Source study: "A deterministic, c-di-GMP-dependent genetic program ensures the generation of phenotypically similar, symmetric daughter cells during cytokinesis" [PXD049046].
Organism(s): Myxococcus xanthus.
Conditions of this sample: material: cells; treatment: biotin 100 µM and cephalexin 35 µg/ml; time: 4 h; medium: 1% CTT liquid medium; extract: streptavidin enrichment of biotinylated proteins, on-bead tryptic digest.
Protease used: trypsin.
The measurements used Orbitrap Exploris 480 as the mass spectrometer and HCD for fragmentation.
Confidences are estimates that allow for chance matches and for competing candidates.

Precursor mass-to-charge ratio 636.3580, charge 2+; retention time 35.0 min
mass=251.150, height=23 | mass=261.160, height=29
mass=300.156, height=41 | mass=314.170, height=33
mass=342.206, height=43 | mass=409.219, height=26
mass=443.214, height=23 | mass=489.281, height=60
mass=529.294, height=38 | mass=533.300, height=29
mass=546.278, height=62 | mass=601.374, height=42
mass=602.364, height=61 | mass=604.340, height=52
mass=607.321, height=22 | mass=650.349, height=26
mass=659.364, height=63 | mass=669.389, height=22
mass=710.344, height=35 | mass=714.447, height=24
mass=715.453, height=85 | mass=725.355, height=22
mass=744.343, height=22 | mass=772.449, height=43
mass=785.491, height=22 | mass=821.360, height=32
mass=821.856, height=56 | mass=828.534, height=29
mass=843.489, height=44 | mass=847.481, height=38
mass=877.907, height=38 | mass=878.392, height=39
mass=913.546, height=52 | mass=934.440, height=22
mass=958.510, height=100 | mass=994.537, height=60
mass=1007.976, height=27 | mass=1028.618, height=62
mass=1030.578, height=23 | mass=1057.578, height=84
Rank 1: TLVDALIHSFR (confidence 99%)
PTMs: none
Elemental formula: C58H94N16O16
Calculated monoisotopic mass: 1270.7034 Da
Precursor mass error: -1.5 ppm
Bonds covered: 7 of 10
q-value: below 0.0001
Order not shown by the fragments: T1-L2, S9-R11
Ions assigned:
mass=251.150, height=23 <n/a> | mass=261.160, height=29 <n/a>
mass=300.156, height=41 <internal-DAL> | mass=314.170, height=33 <n/a>
mass=342.206, height=43 <n/a> | mass=409.219, height=26 <y3>
mass=443.214, height=23 <n/a> | mass=489.281, height=60 <n/a>
mass=529.294, height=38 <y9++> | mass=533.300, height=29 <n/a>
mass=546.278, height=62 <y4> | mass=601.374, height=42 <n/a>
mass=602.364, height=61 <n/a> | mass=604.340, height=52 <n/a>
mass=607.321, height=22 <n/a> | mass=650.349, height=26 <n/a>
mass=659.364, height=63 <y5> | mass=669.389, height=22 <n/a>
mass=710.344, height=35 <n/a> | mass=714.447, height=24 <n/a>
mass=715.453, height=85 <n/a> | mass=725.355, height=22 <n/a>
mass=744.343, height=22 <n/a> | mass=772.449, height=43 <y6>
mass=785.491, height=22 <n/a> | mass=821.360, height=32 <n/a>
mass=821.856, height=56 <n/a> | mass=828.534, height=29 <n/a>
mass=843.489, height=44 <y7> | mass=847.481, height=38 <n/a>
mass=877.907, height=38 <n/a> | mass=878.392, height=39 <n/a>
mass=913.546, height=52 <n/a> | mass=934.440, height=22 <n/a>
mass=958.510, height=100 <y8> | mass=994.537, height=60 <n/a>
mass=1007.976, height=27 <n/a> | mass=1028.618, height=62 <n/a>
mass=1030.578, height=23 <n/a> | mass=1057.578, height=84 <y9>